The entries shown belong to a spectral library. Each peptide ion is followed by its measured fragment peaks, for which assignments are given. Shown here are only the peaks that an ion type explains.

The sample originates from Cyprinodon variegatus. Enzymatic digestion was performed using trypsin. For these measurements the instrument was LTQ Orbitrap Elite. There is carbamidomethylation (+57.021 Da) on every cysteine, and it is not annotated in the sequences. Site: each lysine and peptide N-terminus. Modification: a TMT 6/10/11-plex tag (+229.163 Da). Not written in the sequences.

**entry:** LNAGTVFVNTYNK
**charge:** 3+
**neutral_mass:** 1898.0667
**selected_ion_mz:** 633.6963
    Peak m/z         Int.          Ion
--------------------------------------
     120.081           75   F immonium
     136.076           13   Y immonium
     188.103            4   int. NT-CO
     198.088            3  int. NT-H2O
     216.098            6      int. NT
     230.170           67  cleaved tag
     315.259            7          a1+
     343.255           11          b1+
     376.276           26          y1+
     457.296           14          b2+
     473.292            5      y2-NH3+
     490.319           50          y2+
     500.338            7          a3+
     528.335            5          b3+
     585.356           26          b4+
     653.381           29          y3+
     658.409           25          a5+
     668.392           35      b5-H2O+
     686.403          100          b5+
     754.429           13          y4+
     757.476           19          a6+
     767.458           10      b6-H2O+
     785.472           62          b6+
     850.464            4      y5-H2O+
     851.444            7      y5-NH3+
     868.471            7          y5+
     904.545            6          a7+
     914.530            3      b7-H2O+
     932.542           23          b7+
Confidence in the match: near certain

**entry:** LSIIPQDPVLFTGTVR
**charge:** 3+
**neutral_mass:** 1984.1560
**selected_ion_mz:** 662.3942
    Peak m/z         Int.          Ion
--------------------------------------
     120.081           28   F immonium
     175.119           11          y1+
     198.124           10   int. PQ-CO
     226.119           11      int. PQ
     230.171           24  cleaved tag
     244.093           10      int. QD
     341.146           49     int. PQD
     343.256           22          b1+
     430.286           65          b2+
     515.377           33          a3+
     525.363           15      b3-H2O+
     533.303           11          y5+
     543.370           96          b3+
     656.456          100          b4+
     680.374           28          y6+
     793.456           29          y7+
     989.577           73          y9+
Confidence in the match: near certain

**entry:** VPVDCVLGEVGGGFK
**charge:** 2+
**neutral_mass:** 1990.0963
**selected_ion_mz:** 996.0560
    Peak m/z         Int.          Ion
--------------------------------------
     133.043            2 C(cam) immonium
     230.170          100  cleaved tag
     301.244           42          a1+
     312.155           15     int. PVD
     329.238           32          b1+
     375.133            6     int. VDC
     376.277           11          y1+
     426.290            4          b2+
     472.186           16    int. PVDC
     523.342            5          y2+
     525.357            3          b3+
     571.253            4   int. PVDCV
     580.364            6          y3+
     637.385            7          y4+
     640.387            8          b4+
     694.409           17          y5+
     772.418            4          a5+
     793.476            8          y6+
     800.411            8          b5+
     979.542           14          y8+
    1092.621            6          y9+
    1198.619            3          b9+
    1662.857            4         y14+
Confidence in the match: near certain

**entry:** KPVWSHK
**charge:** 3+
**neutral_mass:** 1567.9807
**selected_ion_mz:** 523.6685
    Peak m/z         Int.          Ion
--------------------------------------
     110.071           35   H immonium
     159.092           12   W immonium
     230.170          100  cleaved tag
     294.218           17         b1++
     300.686            7         y3++
     376.276           48          y1+
     392.280            9         b3++
     513.334           15          y2+
     528.832            8         b5++
     559.432           72          a1+
     587.426           12          b1+
     597.363            9         b6++
     600.367           20          y3+
     786.449           18          y4+
     982.570           22          y6+
Confidence in the match: very likely

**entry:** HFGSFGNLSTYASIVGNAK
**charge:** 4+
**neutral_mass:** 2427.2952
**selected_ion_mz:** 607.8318
    Peak m/z         Int.          Ion
--------------------------------------
     120.081           14   F immonium
     136.076           31   Y immonium
     173.128            5   int. LS-CO
     201.124            3      int. LS
     230.171           32  cleaved tag
     329.681            6         b4++
     367.231            8          b1+
     376.276           21          y1+
     422.720            4     b6-H2O++
     447.314            7          y2+
     561.357            9          y3+
     571.318            4          b3+
     618.377           40          y4+
     658.348            6          b4+
     717.447           10          y5+
     862.437           23          b6+
     976.484          100          b7+
    1061.576            8          a8+
    1089.569           30          b8+
    1158.592           17      b9-H2O+
    1176.597            4          b9+
    1259.641           13     b10-H2O+
Confidence in the match: near certain

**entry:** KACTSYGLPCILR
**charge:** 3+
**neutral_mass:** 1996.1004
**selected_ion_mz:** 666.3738
    Peak m/z         Int.          Ion
--------------------------------------
     136.076           21   Y immonium
     158.093            9      y1-NH3+
     175.119           43          y1+
     230.170           69  cleaved tag
     371.174           13     int. LPC
     409.751            7         b3++
     460.273            8         b4++
     587.426            7          b1+
     641.343           16      y5-NH3+
     658.369           36          y5+
     828.472           12          y7+
    1006.574           26          b5+
    1169.636           24          b6+
    1226.657          100          b7+
    1311.751           35          a8+
    1339.638            8         y11+
    1339.749           46          b8+
    1410.678           27         y12+
Confidence in the match: near certain